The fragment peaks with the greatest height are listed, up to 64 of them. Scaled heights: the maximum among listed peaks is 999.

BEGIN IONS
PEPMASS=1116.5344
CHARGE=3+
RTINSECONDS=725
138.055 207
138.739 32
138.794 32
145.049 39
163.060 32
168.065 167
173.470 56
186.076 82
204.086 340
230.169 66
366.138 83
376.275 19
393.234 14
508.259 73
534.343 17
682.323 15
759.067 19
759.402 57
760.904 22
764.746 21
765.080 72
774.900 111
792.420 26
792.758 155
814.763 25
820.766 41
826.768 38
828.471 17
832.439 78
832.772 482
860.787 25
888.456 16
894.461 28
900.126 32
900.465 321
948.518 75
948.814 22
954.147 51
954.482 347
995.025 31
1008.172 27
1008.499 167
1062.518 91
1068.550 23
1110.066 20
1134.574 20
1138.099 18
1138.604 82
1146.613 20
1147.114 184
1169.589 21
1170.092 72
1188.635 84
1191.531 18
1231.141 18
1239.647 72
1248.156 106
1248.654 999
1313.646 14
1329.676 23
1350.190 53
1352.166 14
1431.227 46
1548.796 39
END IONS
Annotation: 376.28 [y1]; 534.34 [y3]; 393.23 [b1]; 508.26 [b2]; 682.32 [b4]; 1191.53 [b9]; 1548.80 [b10]; 774.90 [b10++]; 138.06 [ox HexNAc fragment]; 168.07 [ox HexNAc-2H2O]; 186.08 [ox HexNAc-H2O]; 204.09 [ox HexNAc]; 366.14 [ox HexHexNAc]; 765.08 [Y0+++]; 832.77 [Y1+++]; 900.47 [Y2+++]; 954.48 [Y3+++]; 1008.50 [Y4+++]; 1062.52 [Y5+++]; 1147.11 [Y0++]; 1248.65 [Y1++]; 1350.19 [Y2++]; 1431.23 [Y3++]; 230.17 [tag ion]
Proposed peptide: [TMT6plex]-YDSSASSTYK[TMT6plex]PN[Glycan:HexNAc2Hex4]GTK[TMT6plex]
Certainty: 90%
Modifications: a TMT 6/10/11-plex tag on the N-terminus, a TMT 6/10/11-plex tag on K10, an N-glycan of composition HexNAc2Hex4 on N12 and a TMT 6/10/11-plex tag on K15 | Chemical formula: C132[13C]12H230N23[15N]3O63 | Monoisotopic mass: 3346.5907 Da | Intensity explained: 71% | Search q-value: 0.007 | Source protein: Aspartic-type endopeptidase-like protein (CTHT_0016370, G0S288) | Location: 128-142 | Species: Chaetomium thermophilum | Observed mass: 3346.581 Da | Order not shown by the fragments: A5-Y9, P11-N12, G13-T14

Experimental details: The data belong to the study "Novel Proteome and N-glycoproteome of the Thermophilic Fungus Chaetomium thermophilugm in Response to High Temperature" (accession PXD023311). Organism: Thermochaetoides thermophila. Sample conditions: strain: CGMCC 3.17990; material: mycelium; medium: CCM medium; time: 3 days growth; temperature: 30, 50 and 55 °C mixed in one TMT set; fraction: 9. Digestion of the proteins employed trypsin. Fragmentation was carried out by HCD, with Q Exactive Plus as the instrument.